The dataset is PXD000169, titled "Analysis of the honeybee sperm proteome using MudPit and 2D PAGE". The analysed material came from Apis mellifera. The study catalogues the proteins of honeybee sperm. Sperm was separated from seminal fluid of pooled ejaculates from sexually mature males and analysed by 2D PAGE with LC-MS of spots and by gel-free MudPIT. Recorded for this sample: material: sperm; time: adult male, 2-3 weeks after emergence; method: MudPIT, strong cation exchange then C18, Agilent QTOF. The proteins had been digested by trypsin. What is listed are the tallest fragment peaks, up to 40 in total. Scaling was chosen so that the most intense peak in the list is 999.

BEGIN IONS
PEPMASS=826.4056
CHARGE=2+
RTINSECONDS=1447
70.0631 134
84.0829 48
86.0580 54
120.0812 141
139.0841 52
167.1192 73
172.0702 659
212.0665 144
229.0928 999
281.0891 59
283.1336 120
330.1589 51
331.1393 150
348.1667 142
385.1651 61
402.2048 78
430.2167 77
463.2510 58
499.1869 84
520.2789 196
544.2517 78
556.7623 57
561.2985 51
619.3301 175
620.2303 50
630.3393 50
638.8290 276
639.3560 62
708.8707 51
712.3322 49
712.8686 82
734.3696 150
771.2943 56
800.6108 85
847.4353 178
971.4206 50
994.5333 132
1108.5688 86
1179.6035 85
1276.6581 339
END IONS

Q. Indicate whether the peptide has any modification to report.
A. Modifications to report: none.

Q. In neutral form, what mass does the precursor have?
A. (m/z − 1.00728) × 2 = 1650.797 Da.

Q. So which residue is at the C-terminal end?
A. Lysine, K.

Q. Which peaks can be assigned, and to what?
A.
463.2510: y5
520.2789: y6 +G
619.3301: y7 +V
734.3696: y8 +D
847.4353: y9 +L
994.5333: y10 +F
1108.5688: y11 +N
1179.6035: y12 +A
1276.6581: y13 +P
638.8290: y13 2+
172.0702: b2 +NG
229.0928: b3 +G
544.2517: b6 +FPA
212.0665: b3-NH3
70.0631: immonium P
84.0829: immonium K-NH3
120.0812: immonium F

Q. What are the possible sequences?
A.
1. NGGFPANFLDVGGSATK, 0.99